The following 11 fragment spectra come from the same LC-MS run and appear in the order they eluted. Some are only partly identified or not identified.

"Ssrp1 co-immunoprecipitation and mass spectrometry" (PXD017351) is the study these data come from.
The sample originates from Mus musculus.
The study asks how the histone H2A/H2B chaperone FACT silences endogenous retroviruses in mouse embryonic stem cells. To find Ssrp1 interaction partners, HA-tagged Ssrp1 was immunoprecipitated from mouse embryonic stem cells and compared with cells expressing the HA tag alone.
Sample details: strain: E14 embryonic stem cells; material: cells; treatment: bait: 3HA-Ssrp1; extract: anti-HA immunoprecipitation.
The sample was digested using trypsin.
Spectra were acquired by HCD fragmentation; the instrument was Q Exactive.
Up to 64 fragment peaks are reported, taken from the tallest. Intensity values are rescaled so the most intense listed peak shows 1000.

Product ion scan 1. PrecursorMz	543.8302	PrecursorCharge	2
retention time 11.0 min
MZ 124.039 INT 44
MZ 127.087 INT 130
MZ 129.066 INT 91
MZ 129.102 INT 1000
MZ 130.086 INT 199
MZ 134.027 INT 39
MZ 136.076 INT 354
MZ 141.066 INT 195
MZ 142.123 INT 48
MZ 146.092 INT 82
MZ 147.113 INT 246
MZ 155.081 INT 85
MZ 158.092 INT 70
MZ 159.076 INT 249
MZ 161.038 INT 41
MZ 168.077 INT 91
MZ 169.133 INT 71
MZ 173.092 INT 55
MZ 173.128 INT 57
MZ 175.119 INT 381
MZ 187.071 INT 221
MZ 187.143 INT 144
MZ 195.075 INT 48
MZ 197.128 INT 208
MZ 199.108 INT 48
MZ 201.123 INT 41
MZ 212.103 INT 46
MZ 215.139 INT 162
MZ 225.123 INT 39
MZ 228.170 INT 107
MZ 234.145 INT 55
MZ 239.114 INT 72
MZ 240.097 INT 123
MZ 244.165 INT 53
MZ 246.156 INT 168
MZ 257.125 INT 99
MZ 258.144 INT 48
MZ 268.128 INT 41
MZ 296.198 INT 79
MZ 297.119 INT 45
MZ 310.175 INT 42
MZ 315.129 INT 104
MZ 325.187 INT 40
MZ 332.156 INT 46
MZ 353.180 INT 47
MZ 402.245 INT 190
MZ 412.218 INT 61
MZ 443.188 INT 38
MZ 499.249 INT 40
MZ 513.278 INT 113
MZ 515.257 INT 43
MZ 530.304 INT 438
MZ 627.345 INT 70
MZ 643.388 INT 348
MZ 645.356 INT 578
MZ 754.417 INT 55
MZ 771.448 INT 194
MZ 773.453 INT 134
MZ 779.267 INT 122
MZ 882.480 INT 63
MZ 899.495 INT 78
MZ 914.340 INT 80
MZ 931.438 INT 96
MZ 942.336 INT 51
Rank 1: LTVKPGTK[+27.9949]SK
Match confidence: moderate
Could also be: LTVKPGT[+27.9949]KSK, very weak
Positional isomers that this scan does not fully resolve.
Peaks accounted for for the leading candidate:
- 129.102: y1-H2O
- 645.356: y6
- 147.113: y1
- 197.128: b2-H2O
- 130.086: y1-NH3
- 215.139: b2
- 187.143: a2
- 773.453: y7
- 296.198: b3-H2O
- 627.345: y6-H2O
- 412.218: internal PGTK[+27.9949]
- 234.145: y2
- 499.249: internal PGTK[+27.9949]S

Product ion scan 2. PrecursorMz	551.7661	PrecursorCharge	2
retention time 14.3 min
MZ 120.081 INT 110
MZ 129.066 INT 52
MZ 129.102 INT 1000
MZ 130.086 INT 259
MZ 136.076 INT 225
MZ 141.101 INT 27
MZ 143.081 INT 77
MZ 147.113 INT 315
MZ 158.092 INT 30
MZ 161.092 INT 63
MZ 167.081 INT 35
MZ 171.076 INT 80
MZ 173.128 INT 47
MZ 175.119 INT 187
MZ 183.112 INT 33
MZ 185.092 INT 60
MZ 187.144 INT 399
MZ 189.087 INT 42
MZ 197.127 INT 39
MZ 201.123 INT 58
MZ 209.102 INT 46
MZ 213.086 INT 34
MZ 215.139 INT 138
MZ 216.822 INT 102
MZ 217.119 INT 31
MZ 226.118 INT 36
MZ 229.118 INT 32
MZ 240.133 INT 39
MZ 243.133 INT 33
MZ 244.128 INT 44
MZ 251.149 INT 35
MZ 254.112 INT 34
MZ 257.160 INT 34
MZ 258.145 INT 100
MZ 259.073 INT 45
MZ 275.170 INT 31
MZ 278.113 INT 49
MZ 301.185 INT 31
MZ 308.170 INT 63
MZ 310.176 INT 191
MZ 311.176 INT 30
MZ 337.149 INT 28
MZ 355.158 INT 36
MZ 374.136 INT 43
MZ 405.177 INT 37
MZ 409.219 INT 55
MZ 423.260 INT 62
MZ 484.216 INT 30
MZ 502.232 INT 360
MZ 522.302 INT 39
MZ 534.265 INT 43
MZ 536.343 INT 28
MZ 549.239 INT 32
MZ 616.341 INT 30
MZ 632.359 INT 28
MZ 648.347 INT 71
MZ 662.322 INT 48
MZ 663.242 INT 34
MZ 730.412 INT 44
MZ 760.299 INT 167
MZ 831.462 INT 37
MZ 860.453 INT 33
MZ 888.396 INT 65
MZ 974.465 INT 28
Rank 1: TIKPC[+58.0055]PPC[+58.0055]K
Match confidence: strong
Could also be: none
Peaks accounted for:
- 129.102: y1-H2O
- 187.144: a2
- 502.232: y4
- 147.113: y1
- 130.086: y1-NH3
- 760.299: y6
- 215.139: b2
- 888.396: y7
- 423.260: b4-NH3
- 197.127: b2-H2O
- 405.177: y3
- 663.242: y5

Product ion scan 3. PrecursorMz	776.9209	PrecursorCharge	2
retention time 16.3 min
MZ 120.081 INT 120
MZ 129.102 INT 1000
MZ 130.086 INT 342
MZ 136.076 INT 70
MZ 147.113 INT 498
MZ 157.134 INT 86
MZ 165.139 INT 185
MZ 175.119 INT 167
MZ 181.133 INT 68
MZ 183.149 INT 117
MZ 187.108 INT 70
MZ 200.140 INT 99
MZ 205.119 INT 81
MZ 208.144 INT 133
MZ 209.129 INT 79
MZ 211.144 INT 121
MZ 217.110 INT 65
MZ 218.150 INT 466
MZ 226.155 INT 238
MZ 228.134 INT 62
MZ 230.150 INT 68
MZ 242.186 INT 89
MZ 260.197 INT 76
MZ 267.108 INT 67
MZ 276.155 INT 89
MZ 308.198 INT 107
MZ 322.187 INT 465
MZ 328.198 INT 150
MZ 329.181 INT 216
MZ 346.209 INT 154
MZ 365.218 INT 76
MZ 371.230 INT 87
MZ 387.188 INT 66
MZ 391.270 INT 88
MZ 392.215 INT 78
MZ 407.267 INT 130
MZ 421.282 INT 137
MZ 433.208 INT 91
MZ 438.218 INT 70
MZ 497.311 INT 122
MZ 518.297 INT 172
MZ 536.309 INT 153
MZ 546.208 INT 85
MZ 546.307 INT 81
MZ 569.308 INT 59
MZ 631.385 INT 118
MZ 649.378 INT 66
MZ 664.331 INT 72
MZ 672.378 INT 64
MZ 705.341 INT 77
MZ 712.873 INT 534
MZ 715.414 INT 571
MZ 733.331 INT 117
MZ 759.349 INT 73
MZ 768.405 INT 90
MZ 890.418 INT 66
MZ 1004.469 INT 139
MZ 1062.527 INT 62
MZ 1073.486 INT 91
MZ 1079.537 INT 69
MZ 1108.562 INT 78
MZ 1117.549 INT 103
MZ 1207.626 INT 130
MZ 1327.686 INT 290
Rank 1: no confident match

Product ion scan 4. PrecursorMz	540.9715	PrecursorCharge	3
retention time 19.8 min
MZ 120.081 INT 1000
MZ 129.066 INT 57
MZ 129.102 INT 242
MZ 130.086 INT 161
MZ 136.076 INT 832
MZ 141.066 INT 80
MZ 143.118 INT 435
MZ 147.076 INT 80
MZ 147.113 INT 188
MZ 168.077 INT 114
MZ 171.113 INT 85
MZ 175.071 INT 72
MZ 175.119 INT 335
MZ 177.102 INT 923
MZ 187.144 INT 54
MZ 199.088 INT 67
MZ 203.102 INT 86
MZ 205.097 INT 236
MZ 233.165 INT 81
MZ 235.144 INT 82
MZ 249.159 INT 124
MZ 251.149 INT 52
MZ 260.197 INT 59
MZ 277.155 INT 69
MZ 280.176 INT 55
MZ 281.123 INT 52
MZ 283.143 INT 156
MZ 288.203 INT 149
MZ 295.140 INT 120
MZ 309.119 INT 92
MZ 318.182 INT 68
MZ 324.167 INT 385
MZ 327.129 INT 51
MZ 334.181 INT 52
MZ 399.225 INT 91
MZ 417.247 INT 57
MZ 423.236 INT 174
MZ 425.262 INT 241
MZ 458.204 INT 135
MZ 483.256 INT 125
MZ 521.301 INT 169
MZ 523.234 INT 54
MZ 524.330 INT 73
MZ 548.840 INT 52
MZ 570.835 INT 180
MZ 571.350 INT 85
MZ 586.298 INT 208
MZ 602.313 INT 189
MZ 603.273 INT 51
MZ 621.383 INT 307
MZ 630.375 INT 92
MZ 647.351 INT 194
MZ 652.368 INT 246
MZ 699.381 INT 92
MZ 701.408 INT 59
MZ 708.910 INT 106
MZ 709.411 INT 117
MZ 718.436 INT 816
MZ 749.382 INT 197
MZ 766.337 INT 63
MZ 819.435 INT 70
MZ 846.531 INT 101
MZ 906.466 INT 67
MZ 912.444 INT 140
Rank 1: GFIYVHK[+58.0055]PPVHIR
Match confidence: weak
Could also be: none
Peaks accounted for:
- 120.081: immonium F
- 177.102: a2
- 136.076: immonium Y
- 718.436: y6
- 324.167: internal HK[+58.0055]
- 175.119: y1
- 621.383: y5
- 652.368: y10^2
- 425.262: y3
- 205.097: b2
- 586.298: internal YVHK[+58.0055]
- 570.835: y9^2
- 423.236: internal VHK[+58.0055]
- 521.301: y8^2
- 288.203: y2
- 249.159: internal IY-CO
- 709.411: y11^2 isotope
- 708.910: y11^2
- 524.330: y4
- 277.155: internal IY
- 318.182: b3
- 701.408: y6-NH3
- 251.149: internal HI

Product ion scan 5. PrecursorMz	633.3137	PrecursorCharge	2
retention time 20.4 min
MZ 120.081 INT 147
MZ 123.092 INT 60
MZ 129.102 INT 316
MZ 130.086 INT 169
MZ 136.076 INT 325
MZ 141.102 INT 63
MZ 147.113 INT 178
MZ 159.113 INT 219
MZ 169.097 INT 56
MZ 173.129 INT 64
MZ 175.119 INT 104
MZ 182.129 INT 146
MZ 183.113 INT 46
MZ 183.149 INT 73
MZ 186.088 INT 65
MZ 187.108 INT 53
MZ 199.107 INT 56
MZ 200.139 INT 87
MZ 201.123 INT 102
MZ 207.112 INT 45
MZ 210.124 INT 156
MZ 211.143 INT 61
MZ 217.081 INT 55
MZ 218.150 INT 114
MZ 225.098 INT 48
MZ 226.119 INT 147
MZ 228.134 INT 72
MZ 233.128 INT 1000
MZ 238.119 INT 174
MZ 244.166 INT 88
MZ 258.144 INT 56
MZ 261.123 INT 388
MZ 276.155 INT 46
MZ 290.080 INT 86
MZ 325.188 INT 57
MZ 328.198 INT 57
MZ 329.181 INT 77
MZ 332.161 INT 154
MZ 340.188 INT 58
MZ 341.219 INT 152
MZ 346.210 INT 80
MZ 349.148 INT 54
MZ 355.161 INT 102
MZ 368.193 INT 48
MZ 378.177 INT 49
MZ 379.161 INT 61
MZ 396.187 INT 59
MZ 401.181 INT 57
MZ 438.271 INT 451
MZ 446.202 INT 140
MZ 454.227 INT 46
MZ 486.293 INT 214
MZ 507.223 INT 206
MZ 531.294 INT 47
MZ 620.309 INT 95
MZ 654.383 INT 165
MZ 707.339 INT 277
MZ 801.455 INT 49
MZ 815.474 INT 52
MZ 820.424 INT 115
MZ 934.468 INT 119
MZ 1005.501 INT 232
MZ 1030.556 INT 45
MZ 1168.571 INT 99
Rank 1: PYANISLC[+58.0055]QAK
Match confidence: strong
Could also be: none
Peaks accounted for:
- 233.128: a2
- 261.123: b2
- 136.076: immonium Y
- 129.102: y1-H2O
- 707.339: y6
- 1005.501: y9
- 507.223: y4
- 147.113: y1
- 130.086: y1-NH3
- 332.161: b3
- 446.202: b4
- 934.468: y8
- 820.424: y7
- 218.150: y2
- 201.123: y2-NH3
- 1168.571: y10
- 620.309: y5
- 200.139: y2-H2O
- 290.080: internal C[+58.0055]Q
- 346.210: y3
- 329.181: y3-NH3
- 228.134: internal NI
- 186.088: internal AN
- 328.198: y3-H2O
- 349.148: internal YAN

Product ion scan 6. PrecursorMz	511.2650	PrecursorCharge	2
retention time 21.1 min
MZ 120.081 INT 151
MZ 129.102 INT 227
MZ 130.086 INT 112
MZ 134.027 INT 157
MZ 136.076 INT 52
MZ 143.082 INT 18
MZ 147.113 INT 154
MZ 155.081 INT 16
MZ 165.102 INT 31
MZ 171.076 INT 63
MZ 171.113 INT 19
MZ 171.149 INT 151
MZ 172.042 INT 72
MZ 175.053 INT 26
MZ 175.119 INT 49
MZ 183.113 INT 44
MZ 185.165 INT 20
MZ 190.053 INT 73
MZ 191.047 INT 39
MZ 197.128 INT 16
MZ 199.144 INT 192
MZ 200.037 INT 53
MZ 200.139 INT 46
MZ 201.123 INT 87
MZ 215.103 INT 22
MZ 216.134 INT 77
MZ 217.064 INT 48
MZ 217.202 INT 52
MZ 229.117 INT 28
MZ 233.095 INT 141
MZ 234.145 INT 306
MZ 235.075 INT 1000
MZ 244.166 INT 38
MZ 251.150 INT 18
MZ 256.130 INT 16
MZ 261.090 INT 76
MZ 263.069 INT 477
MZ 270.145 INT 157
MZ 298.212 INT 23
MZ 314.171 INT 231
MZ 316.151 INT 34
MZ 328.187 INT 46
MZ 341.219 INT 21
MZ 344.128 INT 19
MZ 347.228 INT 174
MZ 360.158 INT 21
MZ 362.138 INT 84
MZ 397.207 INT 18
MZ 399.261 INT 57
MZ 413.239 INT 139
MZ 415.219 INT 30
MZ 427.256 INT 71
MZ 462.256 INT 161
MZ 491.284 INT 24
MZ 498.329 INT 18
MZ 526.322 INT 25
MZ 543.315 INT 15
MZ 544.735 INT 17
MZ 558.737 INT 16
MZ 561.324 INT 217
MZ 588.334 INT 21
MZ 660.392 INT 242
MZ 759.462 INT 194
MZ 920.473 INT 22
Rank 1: TC[+58.0055]VVVDISK
Match confidence: strong
Could also be: none
Peaks accounted for:
- 235.075: a2
- 263.069: b2
- 234.145: y2
- 660.392: y6
- 314.171: internal VVD
- 129.102: y1-H2O
- 561.324: y5
- 759.462: y7
- 199.144: internal VV
- 347.228: y3
- 462.256: y4
- 147.113: y1
- 171.149: internal VV-CO
- 233.095: internal C[+58.0055]V-CO
- 413.239: internal VVVD
- 130.086: y1-NH3
- 201.123: internal IS
- 362.138: b3
- 216.134: y2-H2O
- 261.090: internal C[+58.0055]V
- 427.256: internal VVDI
- 328.187: internal VDI
- 183.113: internal IS-H2O
- 316.151: internal DIS
- 415.219: internal VDIS
- 229.117: internal DI
- 298.212: internal VVV
- 920.473: y8
- 215.103: internal VD
- 360.158: internal C[+58.0055]VV
- 344.128: b3-H2O
- 543.315: y5-H2O

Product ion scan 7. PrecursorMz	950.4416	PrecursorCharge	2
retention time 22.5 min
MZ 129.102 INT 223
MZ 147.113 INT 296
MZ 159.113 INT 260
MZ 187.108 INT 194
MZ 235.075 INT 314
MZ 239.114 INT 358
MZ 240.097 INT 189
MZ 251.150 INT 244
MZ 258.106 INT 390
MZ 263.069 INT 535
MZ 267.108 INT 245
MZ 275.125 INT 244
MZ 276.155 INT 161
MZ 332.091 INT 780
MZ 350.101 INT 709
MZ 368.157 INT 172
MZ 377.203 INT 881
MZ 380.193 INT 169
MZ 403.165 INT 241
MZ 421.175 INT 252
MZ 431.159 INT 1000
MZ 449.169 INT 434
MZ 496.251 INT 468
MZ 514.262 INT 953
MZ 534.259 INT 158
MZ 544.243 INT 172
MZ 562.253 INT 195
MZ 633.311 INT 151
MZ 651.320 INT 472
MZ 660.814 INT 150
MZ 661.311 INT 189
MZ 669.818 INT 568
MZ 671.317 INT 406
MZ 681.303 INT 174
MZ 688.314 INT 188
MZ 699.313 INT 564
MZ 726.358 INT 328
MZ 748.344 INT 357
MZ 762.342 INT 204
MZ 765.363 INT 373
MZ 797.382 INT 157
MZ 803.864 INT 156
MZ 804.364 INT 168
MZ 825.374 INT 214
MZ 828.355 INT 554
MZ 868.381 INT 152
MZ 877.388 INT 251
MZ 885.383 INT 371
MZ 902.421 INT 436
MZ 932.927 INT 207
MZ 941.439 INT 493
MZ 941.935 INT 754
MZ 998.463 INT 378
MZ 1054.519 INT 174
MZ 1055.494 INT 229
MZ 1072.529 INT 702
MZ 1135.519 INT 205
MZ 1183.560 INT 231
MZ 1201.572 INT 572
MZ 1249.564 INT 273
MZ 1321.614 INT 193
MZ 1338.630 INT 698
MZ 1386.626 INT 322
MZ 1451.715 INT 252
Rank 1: TC[+58.0055]SVLHEGLHNHHTEK
Match confidence: strong
Could also be: none
Peaks accounted for:
- 431.159: b4-H2O
- 514.262: y4
- 377.203: y3
- 332.091: b3-H2O
- 941.935: prec-NH3^2
- 350.101: b3
- 1072.529: y9
- 1338.630: y11
- 1201.572: y10
- 669.818: y11^2
- 699.313: b6
- 828.355: b7
- 263.069: b2
- 941.439: prec-H2O^2
- 651.320: y5
- 496.251: y4-H2O
- 902.421: y7
- 449.169: b4
- 671.317: a6
- 998.463: b9
- 765.363: y6
- 885.383: b8
- 239.114: internal HT
- 748.344: y6-NH3
- 726.358: y12^2
- 1386.626: b12
- 235.075: a2
- 147.113: y1
- 1249.564: b11
- 159.113: internal SV-CO
- 421.175: a4
- 1451.715: y12
- 877.388: b15^2
- 267.108: internal HE
- 275.125: internal HH
- 251.150: internal LH
- 1183.560: y10-H2O
- 1055.494: y9-NH3
- 129.102: y1-H2O
- 1135.519: b10
- 762.342: b13^2
- 562.253: b5
- 187.108: internal SV
- 1321.614: y11-NH3
- 661.311: y11-NH3^2
- 681.303: b6-H2O
- 1054.519: y9-H2O
- 544.243: b5-H2O
- 368.157: internal HTE
- 380.193: internal LHE
- 804.364: b14-H2O^2 isotope
- 276.155: y2
- 534.259: a5
- 803.864: b14-H2O^2
- 868.381: b15-H2O^2
- 633.311: y5-H2O
- 660.814: y11-H2O^2

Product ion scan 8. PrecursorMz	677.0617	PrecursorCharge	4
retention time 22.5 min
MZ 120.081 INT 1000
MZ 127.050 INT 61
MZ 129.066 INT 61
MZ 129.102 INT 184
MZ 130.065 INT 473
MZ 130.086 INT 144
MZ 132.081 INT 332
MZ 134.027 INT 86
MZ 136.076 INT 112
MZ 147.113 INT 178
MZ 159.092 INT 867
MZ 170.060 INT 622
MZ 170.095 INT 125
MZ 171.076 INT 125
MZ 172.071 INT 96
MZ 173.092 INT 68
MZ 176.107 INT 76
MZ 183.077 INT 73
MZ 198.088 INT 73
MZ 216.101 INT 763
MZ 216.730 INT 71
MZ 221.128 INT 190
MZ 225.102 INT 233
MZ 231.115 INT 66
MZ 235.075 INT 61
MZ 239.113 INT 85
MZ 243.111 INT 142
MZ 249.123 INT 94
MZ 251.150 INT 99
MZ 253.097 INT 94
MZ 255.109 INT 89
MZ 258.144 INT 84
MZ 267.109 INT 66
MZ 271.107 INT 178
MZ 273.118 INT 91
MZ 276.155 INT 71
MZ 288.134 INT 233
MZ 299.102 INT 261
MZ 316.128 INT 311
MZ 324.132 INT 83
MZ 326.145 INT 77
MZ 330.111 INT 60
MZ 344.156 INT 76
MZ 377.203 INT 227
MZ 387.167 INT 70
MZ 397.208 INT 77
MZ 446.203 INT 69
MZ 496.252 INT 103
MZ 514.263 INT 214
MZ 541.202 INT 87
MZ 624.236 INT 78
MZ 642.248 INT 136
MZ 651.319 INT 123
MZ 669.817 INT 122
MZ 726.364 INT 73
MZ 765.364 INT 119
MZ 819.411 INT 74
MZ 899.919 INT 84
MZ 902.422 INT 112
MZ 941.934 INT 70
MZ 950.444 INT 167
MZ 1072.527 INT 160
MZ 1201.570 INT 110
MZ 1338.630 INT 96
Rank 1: WEAGNTFTC[+58.0055]SVLHEGLHNHHTEK
Match confidence: strong
Could also be: none
Peaks accounted for:
- 120.081: immonium F
- 159.092: immonium W
- 316.128: b2
- 288.134: a2
- 377.203: y3
- 514.263: y4
- 129.102: y1-H2O
- 147.113: y1
- 950.444: y16^2
- 1072.527: y9
- 130.086: y1-NH3
- 243.111: internal AGN
- 642.248: b6-NH3
- 651.319: y5
- 669.817: y11^2
- 765.364: y6
- 902.422: y7
- 1201.570: y10
- 496.252: y4-H2O
- 251.150: internal LH
- 172.071: internal GN
- 1338.630: y11
- 249.123: y4-NH3^2
- 273.118: internal GNT
- 255.109: internal GNT-H2O
- 541.202: b5-NH3
- 239.113: internal HT
- 258.144: y2-H2O
- 899.919: y15^2
- 324.132: internal HEG
- 344.156: internal AGNT
- 819.411: y14^2
- 726.364: y12^2
- 276.155: y2
- 387.167: b3
- 941.934: y16-NH3^2
- 267.109: internal HE
- 129.066: internal AG

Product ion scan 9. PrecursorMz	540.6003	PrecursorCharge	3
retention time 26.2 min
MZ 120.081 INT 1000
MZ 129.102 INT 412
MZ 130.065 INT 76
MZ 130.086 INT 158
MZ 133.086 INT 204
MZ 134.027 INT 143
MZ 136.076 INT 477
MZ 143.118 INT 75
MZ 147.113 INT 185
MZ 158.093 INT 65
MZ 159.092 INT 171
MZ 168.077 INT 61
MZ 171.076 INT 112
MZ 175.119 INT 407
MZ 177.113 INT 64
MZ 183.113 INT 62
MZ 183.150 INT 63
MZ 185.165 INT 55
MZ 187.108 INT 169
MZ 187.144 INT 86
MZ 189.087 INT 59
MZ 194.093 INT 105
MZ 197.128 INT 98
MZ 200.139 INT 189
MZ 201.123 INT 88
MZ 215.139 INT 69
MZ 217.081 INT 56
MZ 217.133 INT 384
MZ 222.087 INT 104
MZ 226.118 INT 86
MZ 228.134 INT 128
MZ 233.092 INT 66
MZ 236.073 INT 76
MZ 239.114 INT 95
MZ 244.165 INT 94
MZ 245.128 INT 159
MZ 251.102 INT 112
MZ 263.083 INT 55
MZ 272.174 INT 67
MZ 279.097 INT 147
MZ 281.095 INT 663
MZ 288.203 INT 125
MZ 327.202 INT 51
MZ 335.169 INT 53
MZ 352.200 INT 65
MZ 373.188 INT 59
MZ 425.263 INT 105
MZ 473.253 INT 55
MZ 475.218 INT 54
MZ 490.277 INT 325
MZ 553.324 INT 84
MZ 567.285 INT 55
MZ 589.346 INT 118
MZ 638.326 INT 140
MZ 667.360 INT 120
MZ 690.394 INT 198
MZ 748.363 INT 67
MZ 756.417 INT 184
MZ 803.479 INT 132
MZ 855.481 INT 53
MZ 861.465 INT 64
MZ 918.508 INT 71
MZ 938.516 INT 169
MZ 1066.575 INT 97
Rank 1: C[+58.0055]FPFQGTLNQHLR isolated at M+1
Match confidence: strong
Could also be: none
Peaks accounted for:
- 120.081: immonium F
- 281.095: a2
- 175.119: y1
- 938.516: y8
- 134.027: a1
- 288.203: y2
- 667.360: y5
- 425.263: y3
- 1066.575: y9
- 553.324: y4
- 158.093: y1-NH3
- 373.188: internal PFQ

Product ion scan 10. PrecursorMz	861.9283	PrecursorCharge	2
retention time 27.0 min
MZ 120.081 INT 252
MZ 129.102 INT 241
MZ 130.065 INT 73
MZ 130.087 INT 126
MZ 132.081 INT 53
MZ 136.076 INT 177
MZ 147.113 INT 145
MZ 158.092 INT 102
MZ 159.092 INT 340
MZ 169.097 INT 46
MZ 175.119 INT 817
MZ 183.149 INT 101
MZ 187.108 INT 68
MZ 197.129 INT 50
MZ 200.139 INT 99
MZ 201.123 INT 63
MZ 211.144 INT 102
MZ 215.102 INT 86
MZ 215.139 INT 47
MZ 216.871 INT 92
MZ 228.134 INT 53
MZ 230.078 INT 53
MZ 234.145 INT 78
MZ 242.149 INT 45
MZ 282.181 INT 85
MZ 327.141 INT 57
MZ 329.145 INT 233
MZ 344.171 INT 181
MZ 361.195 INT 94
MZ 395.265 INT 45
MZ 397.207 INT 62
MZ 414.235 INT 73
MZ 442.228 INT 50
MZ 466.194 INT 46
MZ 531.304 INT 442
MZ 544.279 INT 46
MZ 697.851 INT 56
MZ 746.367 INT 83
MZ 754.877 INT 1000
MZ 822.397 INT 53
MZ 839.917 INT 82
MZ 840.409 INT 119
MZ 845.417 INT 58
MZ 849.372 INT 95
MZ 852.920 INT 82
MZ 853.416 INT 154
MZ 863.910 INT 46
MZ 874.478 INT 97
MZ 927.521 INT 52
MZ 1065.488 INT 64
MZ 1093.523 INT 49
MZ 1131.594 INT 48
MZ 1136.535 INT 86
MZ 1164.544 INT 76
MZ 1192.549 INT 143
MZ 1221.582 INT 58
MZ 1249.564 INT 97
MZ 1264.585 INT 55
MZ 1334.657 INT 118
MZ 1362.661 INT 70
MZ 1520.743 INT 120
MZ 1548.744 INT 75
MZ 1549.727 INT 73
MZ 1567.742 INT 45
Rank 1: VDNIQAGELTEGIWR with a sodium ion in place of a proton (+21.982 Da) (unlocalised)
Match confidence: strong
Could also be: none
Peaks accounted for:
- 754.877: y13^2
- 175.119: y1
- 531.304: y4
- 159.092: immonium W
- 329.145: b3
- 344.171: y2-NH3
- 853.416: prec-NH3^2
- 1192.549: b11
- 1520.743: a14
- 1334.657: a13
- 158.092: y1-NH3
- 200.139: internal NI-CO
- 1249.564: b12
- 874.478: y7
- 849.372: b8
- 361.195: y2
- 1136.535: y10-NH3
- 215.102: b2
- 746.367: y13-NH3^2
- 852.920: prec-H2O^2
- 1164.544: a11
- 1548.744: b14
- 414.235: a4
- 1362.661: b13
- 187.108: a2
- 1065.488: y9-NH3
- 697.851: y12^2
- 1264.585: y11-NH3
- 230.078: internal DN
- 228.134: internal NI
- 197.129: internal LT-H2O
- 442.228: b4
- 215.139: internal LT
- 242.149: internal IQ

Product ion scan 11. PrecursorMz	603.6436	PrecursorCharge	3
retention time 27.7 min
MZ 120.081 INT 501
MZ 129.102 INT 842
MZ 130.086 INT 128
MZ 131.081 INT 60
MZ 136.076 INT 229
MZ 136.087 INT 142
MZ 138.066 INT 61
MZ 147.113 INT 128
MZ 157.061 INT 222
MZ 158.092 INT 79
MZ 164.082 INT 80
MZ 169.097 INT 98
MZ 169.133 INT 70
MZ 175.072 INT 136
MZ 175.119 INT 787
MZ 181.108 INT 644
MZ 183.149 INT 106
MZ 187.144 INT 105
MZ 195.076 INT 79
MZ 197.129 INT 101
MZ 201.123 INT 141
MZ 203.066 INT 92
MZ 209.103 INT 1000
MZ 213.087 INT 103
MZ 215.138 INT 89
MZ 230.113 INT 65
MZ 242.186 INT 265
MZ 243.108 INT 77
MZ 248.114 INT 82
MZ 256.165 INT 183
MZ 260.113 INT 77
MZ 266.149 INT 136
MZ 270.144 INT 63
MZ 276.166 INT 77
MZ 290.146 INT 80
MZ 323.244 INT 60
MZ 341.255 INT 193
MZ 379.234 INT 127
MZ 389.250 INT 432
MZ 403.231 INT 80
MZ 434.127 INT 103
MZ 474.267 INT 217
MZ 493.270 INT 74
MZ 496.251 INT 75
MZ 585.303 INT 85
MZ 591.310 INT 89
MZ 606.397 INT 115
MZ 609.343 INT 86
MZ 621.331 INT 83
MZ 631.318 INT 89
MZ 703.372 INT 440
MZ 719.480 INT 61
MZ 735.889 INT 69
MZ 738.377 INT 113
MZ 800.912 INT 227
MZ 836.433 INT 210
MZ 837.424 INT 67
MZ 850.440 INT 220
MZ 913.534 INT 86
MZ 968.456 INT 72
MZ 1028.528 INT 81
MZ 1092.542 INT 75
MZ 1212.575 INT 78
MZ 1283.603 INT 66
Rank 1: none found